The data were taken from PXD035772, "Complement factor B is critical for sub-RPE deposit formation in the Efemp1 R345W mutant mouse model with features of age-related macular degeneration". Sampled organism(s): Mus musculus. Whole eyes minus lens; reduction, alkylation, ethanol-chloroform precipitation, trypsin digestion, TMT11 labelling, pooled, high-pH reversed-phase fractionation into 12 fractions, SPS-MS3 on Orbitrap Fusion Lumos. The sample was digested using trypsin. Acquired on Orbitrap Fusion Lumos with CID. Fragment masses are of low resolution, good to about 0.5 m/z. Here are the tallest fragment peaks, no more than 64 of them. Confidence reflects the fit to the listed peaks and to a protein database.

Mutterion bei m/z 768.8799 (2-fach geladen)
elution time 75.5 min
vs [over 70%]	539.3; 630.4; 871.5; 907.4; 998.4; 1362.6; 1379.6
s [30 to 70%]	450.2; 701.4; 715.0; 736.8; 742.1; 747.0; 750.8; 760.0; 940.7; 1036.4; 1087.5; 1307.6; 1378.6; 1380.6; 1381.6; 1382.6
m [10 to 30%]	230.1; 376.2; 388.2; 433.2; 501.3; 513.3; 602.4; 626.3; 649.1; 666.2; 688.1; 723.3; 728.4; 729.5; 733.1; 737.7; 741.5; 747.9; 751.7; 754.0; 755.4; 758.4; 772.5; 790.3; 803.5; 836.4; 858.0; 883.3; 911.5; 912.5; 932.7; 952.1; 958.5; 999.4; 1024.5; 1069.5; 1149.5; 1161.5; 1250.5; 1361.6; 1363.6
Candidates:
  [TMT6plex]-GTIEAAVSEC[Carbamidomethyl]DR (near certain, 99%)
Formula: C59[13C]4H106N17[15N]O24S
Precursor error: -0.0 ppm
Share of listed intensity explained: 37%
Backbone bonds with an ion: 10 of 11
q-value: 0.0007
Protein match: Laminin subunit alpha-3 (Lama3, Q61789)
Protein positions: 1359-1370
Stretches of unproven order: C10-D11
Identified fragments: 450.2 (y3), 666.2 (y5), 836.4 (y7), 907.4 (y8), 1036.4 (y9), 1149.5 (y10), 1250.5 (y11), 388.2 (b2), 501.3 (b3), 630.4 (b4), 701.4 (b5), 772.5 (b6), 871.5 (b7), 958.5 (b8), 1087.5 (b9), 1362.6 (b11), 433.2 (y3-NH3), 1069.5 (b9-H2O), 602.4 (a4), 760.0 (precursor-H2O++), 1363.6 (b11 iso1)